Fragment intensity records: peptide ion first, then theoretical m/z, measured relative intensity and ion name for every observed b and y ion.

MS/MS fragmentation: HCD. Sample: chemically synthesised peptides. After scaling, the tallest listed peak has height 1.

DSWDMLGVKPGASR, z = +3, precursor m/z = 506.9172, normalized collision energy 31
[
175.119 (0.03) y1+
203.066 (0.14) b2+
244.135 (0.12) y5++
262.151 (0.01) y2+
308.182 (0.12) y6++
357.716 (0.01) y7++
386.227 (0.24) y8++
389.146 (0.04) b3+
390.210 (0.06) y4+
442.769 (0.36) y9++
487.262 (0.88) y5+
504.173 (0.04) b4+
508.289 (0.44) y10++
565.803 (1.00) y11++
615.357 (0.26) y6+
658.843 (0.50) y12++
702.359 (0.04) y13++
714.426 (0.07) y7+
771.447 (0.35) y8+
884.531 (0.09) y9+
1015.572 (0.03) y10+
1130.599 (0.02) y11+
]

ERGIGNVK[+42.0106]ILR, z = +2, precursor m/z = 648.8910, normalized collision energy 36
[
175.119 (0.65) y1+
286.151 (0.18) b2+
288.203 (0.15) y2+
343.172 (0.03) b3+
401.287 (0.10) y3+
448.751 (0.08) b8++
571.393 (0.20) y4+
584.370 (1.00) y10++
627.321 (0.03) b6+
670.461 (0.13) y5+
726.389 (0.21) b7+
784.504 (0.12) y6+
841.525 (0.70) y7+
896.495 (0.39) b8+
954.609 (0.11) y8+
1009.579 (0.22) b9+
1011.631 (0.75) y9+
1122.663 (0.17) b10+
]

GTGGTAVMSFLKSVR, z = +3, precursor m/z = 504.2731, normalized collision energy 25
[
159.076 (0.19) b2+
175.119 (0.02) y1+
216.098 (0.02) b3+
273.119 (0.02) b4+
361.219 (0.03) y3+
375.237 (0.01) y6++
418.753 (0.02) y7++
484.273 (0.12) y8++
489.314 (0.03) y4+
533.807 (0.17) y9++
569.326 (0.23) y10++
602.398 (0.02) y5+
619.850 (0.11) y11++
648.361 (0.15) y12++
676.871 (1.00) y13++
749.467 (0.02) y6+
836.499 (0.06) y7+
967.539 (0.07) y8+
1066.608 (0.02) y9+
]

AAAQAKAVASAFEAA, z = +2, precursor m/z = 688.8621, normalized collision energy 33
[
143.081 (0.19) b2+
161.092 (0.35) y2+
214.119 (0.13) b3+
290.135 (0.09) y3+
342.177 (0.18) b4+
356.211 (0.02) b8++
391.730 (0.05) b9++
413.214 (0.20) b5+
435.246 (0.23) b10++
437.203 (0.04) y4+
470.764 (0.19) b11++
508.240 (0.02) y5+
541.309 (0.09) b6+
544.298 (0.06) b12++
608.820 (0.02) b13++
612.346 (0.29) b7+
666.309 (0.02) y7+
711.415 (0.33) b8+
782.452 (0.28) b9+
869.484 (0.25) b10+
940.521 (1.00) b11+
1087.589 (0.17) b12+
1216.632 (0.05) b13+
]

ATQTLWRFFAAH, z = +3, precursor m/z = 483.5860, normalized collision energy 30
[
156.077 (1.00) y1+
173.092 (0.23) b2+
227.114 (0.16) y2+
298.151 (0.08) y3+
374.698 (0.06) y6++
445.219 (0.03) y4+
467.738 (0.32) y7++
524.280 (0.21) y8++
574.804 (0.65) y9++
592.288 (0.05) y5+
638.833 (0.43) y10++
689.357 (0.14) y11++
748.389 (0.03) y6+
934.468 (0.10) y7+
1047.552 (0.05) y8+
1222.637 (0.03) b10+
]

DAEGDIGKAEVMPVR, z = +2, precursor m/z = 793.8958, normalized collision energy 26
[
175.119 (0.15) y1+
187.071 (0.16) b2+
316.114 (0.08) b3+
371.240 (0.43) y3+
373.135 (0.09) b4+
488.162 (0.48) b5+
493.776 (0.07) y9++
502.281 (0.17) y4+
550.318 (0.27) y10++
601.246 (0.09) b6+
601.349 (0.13) y5+
636.342 (0.43) y12++
658.268 (0.05) b7+
700.864 (0.33) y13++
730.392 (0.34) y6+
736.382 (0.62) y14++
786.363 (0.08) b8+
801.429 (0.69) y7+
857.400 (0.06) b9+
929.524 (0.16) y8+
986.545 (1.00) y9+
1099.629 (0.21) y10+
1216.551 (0.23) b12+
1271.678 (0.06) y12+
]

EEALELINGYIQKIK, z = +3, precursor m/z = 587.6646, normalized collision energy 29
[
147.113 (0.31) y1+
259.092 (0.19) b2+
260.197 (0.15) y2+
330.130 (0.06) b3+
388.292 (0.04) y3+
443.214 (0.03) b4+
482.285 (0.28) y8++
516.350 (0.05) y4+
538.827 (0.39) y9++
595.369 (0.61) y10++
629.434 (0.21) y5+
659.890 (1.00) y11++
716.432 (0.34) y12++
751.951 (0.33) y13++
849.519 (0.29) y7+
963.562 (0.69) y8+
1076.646 (0.27) y9+
]

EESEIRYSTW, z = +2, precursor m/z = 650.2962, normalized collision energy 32
[
205.097 (0.56) y1+
259.092 (0.18) b2+
306.145 (0.31) y2+
346.124 (0.03) b3+
712.341 (0.44) y5+
744.352 (0.09) b6+
825.425 (0.51) y6+
907.416 (0.05) b7+
954.468 (0.19) y7+
994.448 (0.12) b8+
1041.500 (1.00) y8+
1095.495 (0.15) b9+
1170.543 (0.04) y9+
]